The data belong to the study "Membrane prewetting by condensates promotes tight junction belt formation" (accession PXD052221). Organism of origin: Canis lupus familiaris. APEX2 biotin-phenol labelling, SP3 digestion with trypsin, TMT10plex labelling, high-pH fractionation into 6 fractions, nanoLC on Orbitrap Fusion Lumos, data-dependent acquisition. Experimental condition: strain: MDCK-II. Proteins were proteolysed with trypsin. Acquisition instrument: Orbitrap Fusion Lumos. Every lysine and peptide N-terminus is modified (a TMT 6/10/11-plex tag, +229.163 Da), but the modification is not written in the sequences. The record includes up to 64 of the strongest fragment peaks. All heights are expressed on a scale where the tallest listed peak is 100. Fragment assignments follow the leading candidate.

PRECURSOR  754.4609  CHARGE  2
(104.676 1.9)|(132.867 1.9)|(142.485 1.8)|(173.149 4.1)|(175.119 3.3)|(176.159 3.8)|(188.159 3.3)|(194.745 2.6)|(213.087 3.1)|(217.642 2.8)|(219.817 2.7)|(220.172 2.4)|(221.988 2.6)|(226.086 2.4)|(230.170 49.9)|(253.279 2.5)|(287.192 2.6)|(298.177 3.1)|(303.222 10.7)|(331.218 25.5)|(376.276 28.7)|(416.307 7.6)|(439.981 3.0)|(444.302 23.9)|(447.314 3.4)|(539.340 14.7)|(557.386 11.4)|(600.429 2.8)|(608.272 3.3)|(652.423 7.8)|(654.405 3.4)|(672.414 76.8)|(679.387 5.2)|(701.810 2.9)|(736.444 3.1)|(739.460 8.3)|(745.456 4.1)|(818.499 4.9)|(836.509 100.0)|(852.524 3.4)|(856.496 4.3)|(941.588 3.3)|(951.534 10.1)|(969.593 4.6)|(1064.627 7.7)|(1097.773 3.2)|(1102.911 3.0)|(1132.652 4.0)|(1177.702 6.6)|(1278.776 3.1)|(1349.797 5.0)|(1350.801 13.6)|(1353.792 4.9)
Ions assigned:
ion	m/z
internal DP	213.087
tag ion	230.170
internal PSL	298.177
a1	303.222
b1	331.218
y1	376.276
a2	416.307
b2	444.302
y2	539.340
b3	557.386
y3	652.423
b4-H2O	654.405
b4	672.414
y4	739.460
precursor-H2O²⁺	745.456
y5-H2O	818.499
y5	836.509
b6	856.496
a7	941.588
y6	951.534
b7	969.593
y7	1064.627
b8	1132.652
y8	1177.702
Sequence: TLLDPSLYK, 99%
Chemical formula: C65[13C]8H120N12[15N]2O19; Monoisotopic mass: 1506.9063 Da; Precursor mass error: +0.6 ppm; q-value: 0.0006; Observed mass: 1506.907 Da; Residues the ladder does not order: none